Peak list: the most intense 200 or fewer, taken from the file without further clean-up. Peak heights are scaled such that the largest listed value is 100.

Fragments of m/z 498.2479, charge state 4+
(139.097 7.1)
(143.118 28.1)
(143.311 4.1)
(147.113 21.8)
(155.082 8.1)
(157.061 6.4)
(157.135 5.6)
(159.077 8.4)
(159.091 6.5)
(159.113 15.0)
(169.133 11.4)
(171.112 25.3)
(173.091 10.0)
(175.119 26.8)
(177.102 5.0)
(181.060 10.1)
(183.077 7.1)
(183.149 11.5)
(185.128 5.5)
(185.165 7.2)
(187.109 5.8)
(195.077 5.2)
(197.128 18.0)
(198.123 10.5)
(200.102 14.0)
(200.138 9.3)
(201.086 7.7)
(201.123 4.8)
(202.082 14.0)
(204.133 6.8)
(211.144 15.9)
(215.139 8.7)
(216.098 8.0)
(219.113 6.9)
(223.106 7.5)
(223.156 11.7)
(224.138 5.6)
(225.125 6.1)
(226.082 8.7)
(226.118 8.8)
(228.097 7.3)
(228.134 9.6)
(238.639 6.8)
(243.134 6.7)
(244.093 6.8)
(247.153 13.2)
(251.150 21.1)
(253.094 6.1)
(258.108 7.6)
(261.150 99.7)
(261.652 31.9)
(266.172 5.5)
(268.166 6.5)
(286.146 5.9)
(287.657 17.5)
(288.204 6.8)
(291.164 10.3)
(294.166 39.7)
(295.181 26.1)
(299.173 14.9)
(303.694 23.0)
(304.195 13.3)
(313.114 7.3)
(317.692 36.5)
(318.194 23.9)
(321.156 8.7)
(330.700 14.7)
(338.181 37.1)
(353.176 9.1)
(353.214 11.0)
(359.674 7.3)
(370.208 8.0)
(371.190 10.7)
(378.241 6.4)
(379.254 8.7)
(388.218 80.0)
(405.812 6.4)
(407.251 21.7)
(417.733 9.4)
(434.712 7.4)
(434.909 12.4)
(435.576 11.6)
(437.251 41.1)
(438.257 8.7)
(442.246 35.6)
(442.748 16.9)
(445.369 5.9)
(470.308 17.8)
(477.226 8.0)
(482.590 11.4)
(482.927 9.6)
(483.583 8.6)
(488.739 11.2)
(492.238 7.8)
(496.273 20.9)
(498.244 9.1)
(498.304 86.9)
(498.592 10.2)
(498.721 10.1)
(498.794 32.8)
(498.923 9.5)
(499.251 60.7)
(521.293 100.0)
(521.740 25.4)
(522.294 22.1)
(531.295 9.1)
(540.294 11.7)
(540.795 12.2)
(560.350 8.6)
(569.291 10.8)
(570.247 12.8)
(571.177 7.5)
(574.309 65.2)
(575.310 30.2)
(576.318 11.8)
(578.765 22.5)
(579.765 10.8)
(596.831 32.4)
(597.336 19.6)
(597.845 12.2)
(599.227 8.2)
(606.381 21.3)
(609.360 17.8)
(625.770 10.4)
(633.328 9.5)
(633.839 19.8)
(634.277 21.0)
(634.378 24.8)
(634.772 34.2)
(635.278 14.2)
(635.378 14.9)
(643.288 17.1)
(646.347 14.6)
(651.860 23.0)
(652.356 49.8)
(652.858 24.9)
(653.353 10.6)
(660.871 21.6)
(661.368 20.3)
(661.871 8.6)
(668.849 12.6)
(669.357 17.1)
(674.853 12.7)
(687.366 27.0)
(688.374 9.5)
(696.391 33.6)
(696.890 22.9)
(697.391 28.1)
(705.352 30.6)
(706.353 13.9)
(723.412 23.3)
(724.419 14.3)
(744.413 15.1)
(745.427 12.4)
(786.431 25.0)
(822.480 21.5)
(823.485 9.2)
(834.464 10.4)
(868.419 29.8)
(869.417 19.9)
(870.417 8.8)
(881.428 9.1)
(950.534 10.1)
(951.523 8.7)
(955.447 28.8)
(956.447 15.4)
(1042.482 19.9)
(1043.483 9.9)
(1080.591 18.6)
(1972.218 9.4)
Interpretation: RHLNLAENSSYMHVYR
How sure: confident
Elemental formula: C86H132N28O25S
Calculated mass: 1988.9639 Da
Error: -0.7 ppm
Neutral mass: 1988.962 Da
Fragment assignments: 157.135: int LA-28; 173.091: int AE-28; 175.119: y(1); 183.077: int AE-18; 185.128: int LA; 200.138: int LN-28; 201.086: int AE; 202.082: int NS; 204.133: b(3)^2; 216.098: int EN-28; 223.156: int HL-28; 226.082: int EN-18; 228.134: int LN; 244.093: int EN; 251.150: int HL; 261.150: b(4)^2; 261.652: b(4)^2 iso1; 266.172: a(2); 287.657: y(4)^2; 294.166: b(2); 317.692: b(5)^2; 318.194: b(5)^2 iso1; 321.156: y(2)-17; 338.181: y(2); 353.176: y(5)^2; 353.214: b(6)^2; 379.254: a(3); 407.251: b(3); 417.733: b(7)^2; 434.712: y(6)^2; 437.251: y(3); 438.257: y(3) iso1; 521.293: b(4); 521.740: y(8)^2; 522.294: b(4) iso1; 570.247: y(9)-17^2; 574.309: y(4); 575.310: y(4) iso1; 576.318: y(4) iso2; 578.765: y(9)^2; 606.381: a(5); 634.277: y(10)-18^2; 634.378: b(5); 634.772: y(10)-17^2; 635.278: y(10)-17^2 iso1; 635.378: b(5) iso1; 643.288: y(10)^2; 705.352: y(5); 706.353: y(5) iso1; 834.464: b(7); 868.419: y(6); 869.417: y(6) iso1; 870.417: y(6) iso2; 955.447: y(7); 956.447: y(7) iso1; 1042.482: y(8); 1043.483: y(8) iso1
Probably mixed in: VAQLEQVYIRGSK, 3+, precursor 497.62. Ions: 147.113: y(1); 171.112: b(2); 291.164: y(3); 299.173: b(3); 560.350: y(5); 669.357: b(6); 723.412: y(6); 822.480: y(7)

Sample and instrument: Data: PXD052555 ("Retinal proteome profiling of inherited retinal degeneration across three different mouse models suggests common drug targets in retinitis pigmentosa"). Source species: Mus musculus. Sample conditions: material: retina; genotype: Pde6b rd10 homozygous; health: retinitis pigmentosa model; time: postnatal day 38; setting: dark rearing to postnatal day 28, then cyclic light rearing for 9 days; sex: male. The protease used was trypsin. The peptide ions were fragmented by HCD; the mass spectrometer was Q Exactive.